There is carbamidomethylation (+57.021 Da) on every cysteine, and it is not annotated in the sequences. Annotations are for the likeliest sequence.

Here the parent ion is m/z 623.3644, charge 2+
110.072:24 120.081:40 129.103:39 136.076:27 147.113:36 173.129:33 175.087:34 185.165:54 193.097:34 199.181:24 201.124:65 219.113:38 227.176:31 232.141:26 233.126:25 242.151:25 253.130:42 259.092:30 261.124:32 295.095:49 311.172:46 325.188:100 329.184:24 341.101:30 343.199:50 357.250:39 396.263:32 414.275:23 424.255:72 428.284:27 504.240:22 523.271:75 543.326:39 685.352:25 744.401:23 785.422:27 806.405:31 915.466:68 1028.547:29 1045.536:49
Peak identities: 147.113: y1 +K | 357.250: y3 +PI | 129.103: y1-H2O | 120.081: immonium F
Putative peptide: LGDTNLFKPIK - very low
Precursor neutral mass: 1244.714 Da

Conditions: The protein sample was treated with trypsin for digestion. The peptide ions were fragmented by HCD.